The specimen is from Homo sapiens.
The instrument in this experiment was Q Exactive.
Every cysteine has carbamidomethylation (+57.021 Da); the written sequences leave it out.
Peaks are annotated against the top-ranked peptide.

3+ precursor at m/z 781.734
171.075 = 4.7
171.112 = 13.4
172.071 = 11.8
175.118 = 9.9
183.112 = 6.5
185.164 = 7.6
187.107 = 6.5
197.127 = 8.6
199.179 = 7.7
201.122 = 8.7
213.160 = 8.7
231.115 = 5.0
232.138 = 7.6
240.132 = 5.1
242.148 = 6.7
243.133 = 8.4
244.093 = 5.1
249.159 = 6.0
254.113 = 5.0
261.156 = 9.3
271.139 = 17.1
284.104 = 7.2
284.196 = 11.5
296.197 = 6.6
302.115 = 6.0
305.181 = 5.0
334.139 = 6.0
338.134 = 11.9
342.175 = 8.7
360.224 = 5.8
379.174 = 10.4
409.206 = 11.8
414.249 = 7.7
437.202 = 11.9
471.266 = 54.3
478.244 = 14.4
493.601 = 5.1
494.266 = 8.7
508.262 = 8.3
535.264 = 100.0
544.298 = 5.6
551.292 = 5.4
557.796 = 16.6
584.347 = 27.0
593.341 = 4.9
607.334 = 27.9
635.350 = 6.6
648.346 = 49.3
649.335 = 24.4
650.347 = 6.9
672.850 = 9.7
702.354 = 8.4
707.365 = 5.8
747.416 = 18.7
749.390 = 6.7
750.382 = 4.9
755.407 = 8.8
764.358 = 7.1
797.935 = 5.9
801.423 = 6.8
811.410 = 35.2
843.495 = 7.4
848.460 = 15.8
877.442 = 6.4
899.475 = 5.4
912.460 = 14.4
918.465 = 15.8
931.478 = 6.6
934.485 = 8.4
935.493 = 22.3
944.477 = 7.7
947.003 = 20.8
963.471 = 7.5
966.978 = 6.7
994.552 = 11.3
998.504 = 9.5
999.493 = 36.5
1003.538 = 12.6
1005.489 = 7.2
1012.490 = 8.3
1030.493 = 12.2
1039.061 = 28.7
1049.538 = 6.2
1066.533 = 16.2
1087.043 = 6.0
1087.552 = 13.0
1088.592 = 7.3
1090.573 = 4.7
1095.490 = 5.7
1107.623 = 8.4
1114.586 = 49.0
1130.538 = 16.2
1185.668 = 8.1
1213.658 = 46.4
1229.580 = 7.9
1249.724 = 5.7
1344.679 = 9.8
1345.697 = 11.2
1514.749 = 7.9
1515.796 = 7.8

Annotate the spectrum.
y1 +R (175.12) | y2 +G (232.14) | y3 +M(ox) (379.17) | y4 +V (478.24) | y5 +G (535.26) | y6 +L (648.35) | y7 +Y (811.41) | y8 +T (912.46) | y9 +S (999.49) | y10 +M (1130.54) | y11 +V (1229.58) | y18^2 (1030.49) | y19^2 +I (1087.04) | b2 +GI (171.11) | b3 +I (284.20) | b7 (755.41) | b8 +Y (918.47) | b9^2 +P (508.26) | b10 +V (1114.59) | b10^2 (557.80) | b11 +V (1213.66) | b11^2 (607.33) | b12 +M (1344.68) | b12^2 (672.85) | y4-CH4SO (414.25) | y4-NH3^2 (231.12) | y5-CH4SO (471.27) | y6-CH4SO (584.35) | y7-CH4SO (747.42) | y8-CH4SO (848.46) | y9-CH4SO (935.49) | y10-CH4SO (1066.53) | b9-NH3 (998.50) | b13-H2O^2 (707.37) | b14-H2O (1514.75) | a11 (1185.67) | int. PV (197.13) | int. IE (243.13) | int. PVV (296.20) | y19^2 isotope (1087.55) | b12 isotope (1345.70)

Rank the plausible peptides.
GIIEGERYPVVMSTYLGVM(ox)GR - very high, 99%

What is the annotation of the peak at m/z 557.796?
The signal at m/z 557.796 corresponds to b10^2, namely the first 10 residues (GIIEGERYPV), charge 2+.

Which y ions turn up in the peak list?
y1, y2, y3, y4, y5, y6, y7, y8, y9, y10, y11, y18 and y19.

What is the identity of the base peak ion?
At m/z 535.264: y5, corresponding to the last 5 residues (GVMGR), charge 1+.

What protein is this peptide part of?
Importin-11 (IPO11, Q9UI26), residues 777 to 797.